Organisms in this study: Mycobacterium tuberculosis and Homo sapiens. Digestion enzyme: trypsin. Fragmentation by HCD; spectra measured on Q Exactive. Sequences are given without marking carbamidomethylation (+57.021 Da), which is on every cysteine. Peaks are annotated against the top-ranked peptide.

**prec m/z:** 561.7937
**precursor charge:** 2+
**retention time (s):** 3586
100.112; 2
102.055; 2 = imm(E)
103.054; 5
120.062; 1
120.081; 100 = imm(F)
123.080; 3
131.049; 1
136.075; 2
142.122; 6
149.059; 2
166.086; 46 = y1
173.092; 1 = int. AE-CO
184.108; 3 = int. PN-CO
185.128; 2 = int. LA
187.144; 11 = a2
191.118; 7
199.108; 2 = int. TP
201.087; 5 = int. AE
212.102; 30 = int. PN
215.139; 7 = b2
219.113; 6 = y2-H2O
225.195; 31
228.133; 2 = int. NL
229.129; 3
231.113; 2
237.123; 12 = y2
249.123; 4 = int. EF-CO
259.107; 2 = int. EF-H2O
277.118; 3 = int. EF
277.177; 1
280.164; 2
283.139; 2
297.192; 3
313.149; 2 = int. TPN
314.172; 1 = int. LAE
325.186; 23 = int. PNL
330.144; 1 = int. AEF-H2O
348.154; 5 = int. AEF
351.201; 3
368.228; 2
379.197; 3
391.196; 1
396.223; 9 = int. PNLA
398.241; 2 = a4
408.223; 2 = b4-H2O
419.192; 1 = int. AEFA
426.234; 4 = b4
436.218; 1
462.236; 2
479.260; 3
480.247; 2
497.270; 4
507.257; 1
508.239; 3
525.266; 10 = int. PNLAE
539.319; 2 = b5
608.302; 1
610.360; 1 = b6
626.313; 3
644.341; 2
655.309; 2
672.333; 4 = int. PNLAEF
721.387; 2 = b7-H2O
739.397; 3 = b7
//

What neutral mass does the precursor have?
Using (m/z − 1.00728) × 2, the mass is 1121.573 Da.

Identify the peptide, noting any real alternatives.
ITPNLAEFAF (confidence 99%)

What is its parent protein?
Alpha-1-antitrypsin (SERPINA1, P01009, Homo sapiens), residues 50 to 59.

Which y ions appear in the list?
y1 and y2.

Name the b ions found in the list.
b2, b4, b5, b6 and b7.

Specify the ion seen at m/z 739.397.
Assignment for m/z 739.397: b7, i.e. the first 7 residues (ITPNLAE), charge 1+.